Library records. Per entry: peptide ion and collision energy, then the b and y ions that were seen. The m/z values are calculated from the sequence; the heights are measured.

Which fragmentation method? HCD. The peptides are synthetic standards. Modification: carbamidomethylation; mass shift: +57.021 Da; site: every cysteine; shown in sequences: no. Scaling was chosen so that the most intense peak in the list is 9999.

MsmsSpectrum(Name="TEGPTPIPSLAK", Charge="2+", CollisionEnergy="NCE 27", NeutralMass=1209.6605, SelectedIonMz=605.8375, mass_to_charge=np.array([147.113, 218.150, 231.098, 288.119, 331.234, 363.231, 385.172, 413.755, 418.266, 462.282, 486.219, 490.792, 515.319, 628.403, 696.356, 725.456, 826.503, 923.556, 980.578, 993.525, 1064.562]), intensity=np.array([700, 900, 4099, 1300, 300, 1000, 200, 400, 200, 1700, 700, 1899, 6601, 400, 800, 9999, 1300, 1600, 6699, 300, 200]), ann=["y1", "y2", "b2", "b3", "y3", "y7++", "b4", "y8++", "y4", "y9++", "b5", "y10++", "y5", "y6", "b7", "y7", "y8", "y9", "y10", "b10", "b11"])

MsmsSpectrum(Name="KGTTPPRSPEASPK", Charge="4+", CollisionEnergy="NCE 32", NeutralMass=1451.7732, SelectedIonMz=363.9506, mass_to_charge=np.array([147.113, 186.124, 244.166, 287.171, 331.198, 355.861, 369.716, 388.219, 402.235, 413.233, 436.235, 484.762, 526.280, 533.288, 628.330, 715.362]), intensity=np.array([3999, 1800, 9999, 1600, 2600, 300, 500, 3200, 1999, 900, 400, 6801, 900, 900, 400, 300]), ann=["y1", "b2", "y2", "b3", "y3", "y10+++", "b7++", "b4", "y4", "b8++", "y8++", "y9++", "b10++", "y10++", "y6", "y7"])

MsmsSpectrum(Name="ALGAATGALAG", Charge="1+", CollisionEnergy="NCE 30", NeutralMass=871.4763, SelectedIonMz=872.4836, mass_to_charge=np.array([185.128, 242.150, 313.187, 384.224, 485.272, 489.267, 542.293, 613.330, 726.414, 797.452]), intensity=np.array([1100, 1999, 3899, 3701, 3899, 1300, 6201, 9999, 3701, 900]), ann=["b2", "b3", "b4", "b5", "b6", "y6", "b7", "b8", "b9", "b10"])

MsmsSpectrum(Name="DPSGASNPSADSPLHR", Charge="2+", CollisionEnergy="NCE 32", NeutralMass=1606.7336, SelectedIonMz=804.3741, mass_to_charge=np.array([175.119, 213.087, 300.119, 312.178, 357.140, 425.262, 428.178, 490.251, 515.210, 522.315, 547.273, 609.347, 629.253, 654.818, 698.334, 724.374, 746.861, 795.411, 882.443, 979.496, 1093.538, 1180.571, 1251.608, 1308.629, 1395.661]), intensity=np.array([1500, 800, 700, 700, 900, 100, 2900, 1300, 1400, 1200, 200, 3999, 1200, 400, 200, 1200, 2500, 1000, 1100, 9999, 1700, 2700, 500, 700, 600]), ann=["y1", "b2", "b3", "y2", "b4", "y3", "b5", "y9++", "b6", "y4", "y10++", "y5", "b7", "y13++", "y14++", "y6", "y15++", "y7", "y8", "y9", "y10", "y11", "y12", "y13", "y14"])

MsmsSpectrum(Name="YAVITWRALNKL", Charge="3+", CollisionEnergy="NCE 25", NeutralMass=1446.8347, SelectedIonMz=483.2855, mass_to_charge=np.array([132.102, 235.108, 260.197, 334.176, 374.240, 450.774, 501.298, 557.840, 607.374, 642.893, 658.877, 900.541, 1001.589]), intensity=np.array([200, 3000, 200, 600, 200, 200, 2199, 4199, 9999, 5297, 200, 200, 600]), ann=["y1", "b2", "y2", "b3", "y3", "y7++", "y8++", "y9++", "y10++", "y11++", "b11++", "y7", "y8"])

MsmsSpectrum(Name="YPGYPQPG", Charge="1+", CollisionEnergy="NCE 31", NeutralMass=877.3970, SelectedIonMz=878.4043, mass_to_charge=np.array([173.092, 261.123, 301.151, 318.145, 398.203, 481.208, 561.267, 578.261, 706.320, 715.341]), intensity=np.array([5297, 2099, 400, 9999, 8500, 5400, 1000, 900, 4699, 1400]), ann=["y2", "b2", "y3", "b3", "y4", "b4", "y5", "b5", "b6", "y7"])

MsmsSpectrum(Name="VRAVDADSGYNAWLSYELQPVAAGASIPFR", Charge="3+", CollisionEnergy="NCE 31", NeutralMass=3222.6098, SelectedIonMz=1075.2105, mass_to_charge=np.array([175.119, 256.177, 327.214, 419.240, 426.282, 532.324, 541.309, 543.309, 574.770, 610.289, 612.346, 619.356, 690.393, 703.328, 727.373, 747.415, 759.870, 803.386, 814.405, 818.452, 871.427, 889.489, 949.439, 988.557, 1034.490, 1085.610, 1148.533, 1213.669, 1219.570, 1326.753, 1405.650, 1455.795, 1518.734, 1605.766, 1618.859, 1705.891, 1818.975, 1897.871]), intensity=np.array([500, 200, 200, 2600, 200, 400, 800, 600, 500, 1300, 200, 700, 300, 700, 1200, 1899, 500, 300, 300, 1400, 500, 1999, 300, 600, 700, 9999, 700, 1899, 2400, 1000, 1200, 500, 800, 300, 300, 400, 100, 200]), ann=["y1", "b2", "b3", "y3", "b4", "y4", "b5", "y11++", "b11++", "b12++", "b6", "y5", "y6", "b13++", "b7", "y7", "b14++", "b15++", "b8", "y8", "b9", "y9", "b17++", "y10", "b10", "y11", "b11", "y12", "b12", "y13", "b13", "y14", "b14", "b15", "y15", "y16", "y17", "b17"])

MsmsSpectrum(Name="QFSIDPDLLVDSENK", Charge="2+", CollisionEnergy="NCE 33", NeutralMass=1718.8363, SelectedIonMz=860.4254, mass_to_charge=np.array([147.113, 261.156, 276.134, 363.166, 390.198, 477.230, 565.290, 591.277, 592.257, 691.326, 804.410, 917.494, 1032.521, 1129.573, 1244.600, 1357.685, 1444.717]), intensity=np.array([400, 2199, 3200, 2099, 400, 3601, 800, 300, 4199, 3501, 2400, 1899, 800, 9999, 3000, 800, 1700]), ann=["y1", "y2", "b2", "b3", "y3", "y4", "y10++", "b5", "y5", "y6", "y7", "y8", "y9", "y10", "y11", "y12", "y13"])

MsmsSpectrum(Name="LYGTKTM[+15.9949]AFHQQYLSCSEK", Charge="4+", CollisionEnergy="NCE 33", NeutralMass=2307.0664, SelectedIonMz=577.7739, mass_to_charge=np.array([147.113, 276.155, 277.155, 363.187, 523.218, 571.761, 610.250, 625.291, 640.290, 658.973, 677.980, 678.313, 711.845, 713.825, 723.334, 732.335, 749.343, 822.861, 873.385, 886.398, 937.432, 1014.456, 1016.467, 1142.515, 1279.574]), intensity=np.array([5141, 857, 1999, 3427, 2856, 571, 9999, 2571, 4284, 857, 7714, 8285, 1714, 1714, 5712, 7426, 2571, 2285, 7143, 7143, 2856, 3999, 857, 3427, 857]), ann=["y1", "y2", "b2", "y3", "y4", "y9++", "y5", "y15+++", "y10++", "y16+++", "y17+++", "b17+++", "b12++", "y11++", "y6", "y18+++", "y12++", "y13++", "y14++", "y7", "y15++", "y8", "y17++", "y9", "y10"])

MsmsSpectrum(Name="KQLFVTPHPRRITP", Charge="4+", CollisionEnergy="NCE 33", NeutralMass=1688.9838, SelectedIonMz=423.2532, mass_to_charge=np.array([116.071, 257.161, 325.195, 370.245, 438.762, 487.288, 517.313, 521.304, 537.812, 587.346, 616.382, 642.405, 660.880, 739.457]), intensity=np.array([1700, 500, 400, 2400, 2900, 9999, 2700, 300, 5097, 3000, 1400, 200, 600, 300]), ann=["y1", "b2", "y8+++", "b3", "y7++", "y8++", "b4", "y13+++", "y9++", "y10++", "b5", "y5", "y11++", "y6"])

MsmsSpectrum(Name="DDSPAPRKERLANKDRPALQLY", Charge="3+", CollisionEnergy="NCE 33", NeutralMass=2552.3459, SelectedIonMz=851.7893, mass_to_charge=np.array([182.081, 231.061, 295.165, 318.093, 576.791, 704.398, 779.447, 789.921, 847.434, 860.499, 908.015, 975.526, 1217.664]), intensity=np.array([6664, 6664, 4444, 1111, 3332, 1111, 3332, 3332, 9999, 9999, 2222, 1111, 1111]), ann=["y1", "b2", "y2", "b3", "b10++", "y6", "y13++", "b14++", "b15++", "y7", "y15++", "y8", "y10"])